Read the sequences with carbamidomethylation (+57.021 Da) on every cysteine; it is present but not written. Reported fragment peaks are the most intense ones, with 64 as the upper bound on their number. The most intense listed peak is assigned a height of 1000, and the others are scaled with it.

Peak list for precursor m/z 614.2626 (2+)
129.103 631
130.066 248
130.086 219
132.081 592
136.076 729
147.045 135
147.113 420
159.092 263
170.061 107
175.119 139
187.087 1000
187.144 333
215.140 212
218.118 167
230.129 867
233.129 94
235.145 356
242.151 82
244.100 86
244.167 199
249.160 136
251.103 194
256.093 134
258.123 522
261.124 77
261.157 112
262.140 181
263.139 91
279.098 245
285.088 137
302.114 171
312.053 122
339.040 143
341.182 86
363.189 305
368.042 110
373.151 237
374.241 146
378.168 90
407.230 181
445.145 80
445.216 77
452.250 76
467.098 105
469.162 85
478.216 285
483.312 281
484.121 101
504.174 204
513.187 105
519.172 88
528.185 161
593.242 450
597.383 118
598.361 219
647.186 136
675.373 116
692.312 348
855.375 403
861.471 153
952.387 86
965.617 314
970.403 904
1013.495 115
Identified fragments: y8 = 970.403; a2 = 230.129; imm. Y = 136.076; y1-H2O = 129.103; b2 = 258.123; y5 = 593.242; y1 = 147.113; y7 = 855.375; internal-YV-CO = 235.145; y6 = 692.312; y3 = 363.189; y4 = 478.216; imm. W = 159.092; internal-DY = 279.098; b3 = 373.151; y1-NH3 = 130.086; internal-DY-CO = 251.103; y2 = 262.140; internal-WD = 302.114; internal-YV = 263.139; internal-DYV = 378.168; y8-H2O = 952.387
Proposed peptide: AWDYVDDTDK - 99%
Molecular formula: C54H74N12O21; Monoisotopic mass: 1226.5091 Da; Error: +1.2 ppm; Intensity explained: 52%; Bond coverage: 8 of 9; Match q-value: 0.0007; Precursor neutral mass: 1226.511 Da; Residues the ladder does not order: A1-W2

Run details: The sample derives from Bombyx mori. Conditions of this sample: material: whole animal; time: pupa, day 3 post-pupation; stage: pupa. The protease here was trypsin. Instrument used: Orbitrap Exploris 480. Fragmentation used: HCD.